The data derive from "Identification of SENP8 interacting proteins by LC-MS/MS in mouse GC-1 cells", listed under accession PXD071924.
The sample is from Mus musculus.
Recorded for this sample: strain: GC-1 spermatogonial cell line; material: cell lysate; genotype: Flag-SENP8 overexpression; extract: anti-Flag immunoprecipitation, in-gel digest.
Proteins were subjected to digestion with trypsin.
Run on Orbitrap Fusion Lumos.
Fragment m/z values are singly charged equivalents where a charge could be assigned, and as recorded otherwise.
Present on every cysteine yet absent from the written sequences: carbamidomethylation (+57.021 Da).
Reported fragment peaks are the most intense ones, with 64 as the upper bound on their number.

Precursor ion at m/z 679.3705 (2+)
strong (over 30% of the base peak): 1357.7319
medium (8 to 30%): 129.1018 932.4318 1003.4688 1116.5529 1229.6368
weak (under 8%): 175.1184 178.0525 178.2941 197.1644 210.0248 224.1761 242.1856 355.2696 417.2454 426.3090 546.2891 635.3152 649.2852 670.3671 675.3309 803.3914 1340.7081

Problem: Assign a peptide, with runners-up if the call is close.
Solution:
- KLLAEQEELER, probability 0.99

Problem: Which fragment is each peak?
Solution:
1357.7319	p+
1116.5529	y9+
1003.4688	y8+
1229.6368	y10+
932.4318	y7+
803.3914	y6+
175.1184	y1+
355.2696	b3+
242.1856	b2+
675.3309	y5+
670.3671	p-H2O++
426.3090	b4+
546.2891	y4+
417.2454	y3+
224.1761	b2-H2O+

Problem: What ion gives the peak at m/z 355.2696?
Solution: At m/z 355.2696: b3+, corresponding to the first 3 residues (KLL), charge 1+.

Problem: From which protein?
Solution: Switch-associated protein 70 (Swap70, Q6A028), residues 329 to 339.

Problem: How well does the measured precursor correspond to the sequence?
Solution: Theory gives m/z 679.3697; the error is then +1.1 ppm.

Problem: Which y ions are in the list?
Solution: y1, y3, y4, y5, y6, y7, y8, y9 and y10.